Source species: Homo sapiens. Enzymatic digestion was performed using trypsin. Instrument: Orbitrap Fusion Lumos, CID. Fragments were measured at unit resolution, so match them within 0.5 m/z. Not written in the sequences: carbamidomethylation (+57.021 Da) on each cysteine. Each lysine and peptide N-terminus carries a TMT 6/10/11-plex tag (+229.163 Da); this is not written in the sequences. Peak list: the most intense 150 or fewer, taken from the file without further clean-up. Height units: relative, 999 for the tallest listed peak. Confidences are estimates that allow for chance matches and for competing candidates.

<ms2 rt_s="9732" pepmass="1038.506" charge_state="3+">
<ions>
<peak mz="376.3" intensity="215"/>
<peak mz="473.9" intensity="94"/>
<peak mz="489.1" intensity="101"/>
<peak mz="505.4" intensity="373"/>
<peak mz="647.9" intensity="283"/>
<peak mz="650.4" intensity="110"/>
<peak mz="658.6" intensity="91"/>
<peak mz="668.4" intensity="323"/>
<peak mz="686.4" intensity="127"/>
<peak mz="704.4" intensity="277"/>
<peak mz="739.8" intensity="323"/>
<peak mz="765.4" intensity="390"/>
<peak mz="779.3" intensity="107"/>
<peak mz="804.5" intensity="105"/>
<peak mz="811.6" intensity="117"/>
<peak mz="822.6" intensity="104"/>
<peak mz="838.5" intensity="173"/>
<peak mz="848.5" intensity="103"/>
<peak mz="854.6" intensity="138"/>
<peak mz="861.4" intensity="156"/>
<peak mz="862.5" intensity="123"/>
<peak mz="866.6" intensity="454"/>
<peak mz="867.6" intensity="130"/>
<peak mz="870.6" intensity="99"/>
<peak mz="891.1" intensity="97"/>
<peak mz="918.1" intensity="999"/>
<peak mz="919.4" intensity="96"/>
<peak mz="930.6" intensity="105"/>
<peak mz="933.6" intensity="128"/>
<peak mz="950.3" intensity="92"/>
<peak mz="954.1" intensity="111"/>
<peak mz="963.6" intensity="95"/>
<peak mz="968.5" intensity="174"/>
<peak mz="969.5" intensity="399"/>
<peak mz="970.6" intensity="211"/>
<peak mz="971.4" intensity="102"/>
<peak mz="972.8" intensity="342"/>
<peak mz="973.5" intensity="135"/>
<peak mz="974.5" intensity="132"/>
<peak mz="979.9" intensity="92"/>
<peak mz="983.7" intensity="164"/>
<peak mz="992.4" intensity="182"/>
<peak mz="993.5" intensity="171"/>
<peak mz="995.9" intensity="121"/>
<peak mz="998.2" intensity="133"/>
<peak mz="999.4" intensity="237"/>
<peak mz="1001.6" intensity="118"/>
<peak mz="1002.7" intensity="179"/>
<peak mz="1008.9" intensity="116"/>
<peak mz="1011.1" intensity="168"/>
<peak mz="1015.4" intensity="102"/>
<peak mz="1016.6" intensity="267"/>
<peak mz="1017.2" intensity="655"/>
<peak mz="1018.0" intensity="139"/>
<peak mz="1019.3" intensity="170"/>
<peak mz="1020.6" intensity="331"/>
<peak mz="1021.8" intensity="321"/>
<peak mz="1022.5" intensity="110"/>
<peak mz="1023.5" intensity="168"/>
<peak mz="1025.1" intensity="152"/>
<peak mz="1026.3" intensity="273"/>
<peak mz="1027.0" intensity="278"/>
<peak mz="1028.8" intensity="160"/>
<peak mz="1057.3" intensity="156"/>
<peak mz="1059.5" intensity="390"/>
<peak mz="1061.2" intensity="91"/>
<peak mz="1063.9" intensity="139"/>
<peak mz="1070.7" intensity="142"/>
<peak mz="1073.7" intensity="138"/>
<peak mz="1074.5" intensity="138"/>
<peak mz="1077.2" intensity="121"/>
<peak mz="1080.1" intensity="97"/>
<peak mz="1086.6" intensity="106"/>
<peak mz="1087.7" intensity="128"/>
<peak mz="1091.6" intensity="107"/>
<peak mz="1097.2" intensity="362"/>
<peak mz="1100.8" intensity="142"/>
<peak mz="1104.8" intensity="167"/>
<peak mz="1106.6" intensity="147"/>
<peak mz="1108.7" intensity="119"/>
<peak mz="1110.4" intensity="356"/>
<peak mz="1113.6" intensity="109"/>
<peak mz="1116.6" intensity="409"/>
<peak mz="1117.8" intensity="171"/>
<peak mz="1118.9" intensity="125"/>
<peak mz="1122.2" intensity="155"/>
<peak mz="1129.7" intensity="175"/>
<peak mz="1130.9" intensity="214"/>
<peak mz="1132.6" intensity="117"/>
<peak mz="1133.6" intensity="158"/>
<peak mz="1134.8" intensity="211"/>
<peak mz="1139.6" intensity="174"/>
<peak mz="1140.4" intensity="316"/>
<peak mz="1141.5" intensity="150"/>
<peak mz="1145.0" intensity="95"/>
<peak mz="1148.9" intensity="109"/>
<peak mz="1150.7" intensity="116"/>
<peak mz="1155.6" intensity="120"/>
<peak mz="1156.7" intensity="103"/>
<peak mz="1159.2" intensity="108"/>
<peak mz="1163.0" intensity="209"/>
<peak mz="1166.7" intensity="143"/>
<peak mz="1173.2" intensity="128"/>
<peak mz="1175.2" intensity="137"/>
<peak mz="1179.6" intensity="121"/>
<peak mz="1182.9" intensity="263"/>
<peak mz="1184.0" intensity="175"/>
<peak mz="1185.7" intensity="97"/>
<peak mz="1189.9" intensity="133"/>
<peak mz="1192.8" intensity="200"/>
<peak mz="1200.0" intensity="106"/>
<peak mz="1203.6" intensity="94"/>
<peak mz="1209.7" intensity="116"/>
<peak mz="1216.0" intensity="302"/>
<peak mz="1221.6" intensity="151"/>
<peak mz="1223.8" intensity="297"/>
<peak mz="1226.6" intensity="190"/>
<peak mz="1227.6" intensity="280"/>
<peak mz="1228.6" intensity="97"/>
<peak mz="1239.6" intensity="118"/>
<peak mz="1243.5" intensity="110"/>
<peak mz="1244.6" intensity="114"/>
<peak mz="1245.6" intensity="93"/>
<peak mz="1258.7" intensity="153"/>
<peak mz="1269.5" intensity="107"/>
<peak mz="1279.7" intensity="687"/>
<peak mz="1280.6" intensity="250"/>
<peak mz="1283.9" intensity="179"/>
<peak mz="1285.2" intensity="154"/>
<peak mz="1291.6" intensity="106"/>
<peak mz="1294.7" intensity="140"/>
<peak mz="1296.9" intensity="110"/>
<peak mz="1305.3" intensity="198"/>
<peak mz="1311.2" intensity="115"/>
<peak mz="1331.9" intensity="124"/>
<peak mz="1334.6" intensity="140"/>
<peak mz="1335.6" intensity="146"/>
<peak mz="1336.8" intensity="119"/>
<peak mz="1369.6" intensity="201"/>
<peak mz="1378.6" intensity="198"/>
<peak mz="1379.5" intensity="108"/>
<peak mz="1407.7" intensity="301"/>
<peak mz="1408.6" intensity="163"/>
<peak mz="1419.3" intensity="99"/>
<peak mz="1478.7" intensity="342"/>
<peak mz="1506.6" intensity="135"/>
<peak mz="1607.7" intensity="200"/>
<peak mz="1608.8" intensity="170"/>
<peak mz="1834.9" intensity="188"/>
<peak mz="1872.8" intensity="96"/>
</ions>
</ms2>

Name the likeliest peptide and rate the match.
1) CVYITPMEALAEQVYM(+15.99)DWYEK | 0.99

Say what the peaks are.
376.3 y1, 505.4 y2, 650.4 y3-H2O, 668.4 y3, 704.4 b10++, 739.8 b11++, 765.4 b4, 804.5 b12++, 838.5 a5, 848.5 b5-H2O, 854.6 y4, 866.6 b5, 867.6 b5 isotope, 918.1 b14++, 963.6 b6, 969.5 y5, 970.6 y5 isotope, 1116.6 y6, 1117.8 y6 isotope, 1130.9 b17++, 1175.2 y17++, 1223.8 b18++ or b8, 1279.7 y7, 1280.6 y7 isotope, 1294.7 b9, 1305.3 b19++, 1378.6 y8, 1379.5 y8 isotope, 1407.7 b10, 1408.6 b10 isotope, 1478.7 b11, 1834.9 b14